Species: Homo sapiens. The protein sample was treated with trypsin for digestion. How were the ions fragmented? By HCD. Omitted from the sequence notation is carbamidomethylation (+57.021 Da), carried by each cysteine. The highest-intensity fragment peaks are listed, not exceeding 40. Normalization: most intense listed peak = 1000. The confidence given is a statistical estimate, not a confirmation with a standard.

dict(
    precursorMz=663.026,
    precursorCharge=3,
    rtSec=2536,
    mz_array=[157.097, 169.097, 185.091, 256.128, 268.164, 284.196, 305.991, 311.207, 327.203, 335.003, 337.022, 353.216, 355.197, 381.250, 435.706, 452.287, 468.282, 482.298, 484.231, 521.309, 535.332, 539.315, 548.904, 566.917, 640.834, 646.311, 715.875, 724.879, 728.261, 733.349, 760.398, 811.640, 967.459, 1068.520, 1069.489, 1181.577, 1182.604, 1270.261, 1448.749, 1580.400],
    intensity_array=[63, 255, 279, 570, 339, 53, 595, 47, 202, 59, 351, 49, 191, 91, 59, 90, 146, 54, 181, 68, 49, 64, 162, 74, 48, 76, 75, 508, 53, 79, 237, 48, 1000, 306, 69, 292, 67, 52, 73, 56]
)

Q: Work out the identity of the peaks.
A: y6 646.311, y7 733.349, y8(2+) 435.706, y9 967.459, y9(2+) 484.231, y10 1068.520, y11 1181.577, y12(2+) 640.834, y14 1448.749, y14(2+) 724.879, y15(2+) 760.398, b2 185.091, b3 256.128, b4 355.197, b5 468.282, b6 539.315, y14-H2O(2+) 715.875, b6-H2O 521.309, a2 157.097, a4 327.203, internal-PA 169.097, internal-PAV 268.164, internal-AVL 284.196, internal-LAPA 353.216, internal-PAVL 381.250, internal-PAVLA 452.287, internal-PAVLT 482.298

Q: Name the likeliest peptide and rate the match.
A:
1. SPAVLAPAVLTPHSGSETPR | 99%

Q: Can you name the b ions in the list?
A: b2, b3, b4, b5 and b6.

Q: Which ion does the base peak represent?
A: The identity of the m/z 967.459 peak is y9: the last 9 residues (PHSGSETPR), charge 1+.

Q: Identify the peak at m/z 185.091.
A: mz=185.091; ion=b2; description=the first 2 residues (SP), charge 1+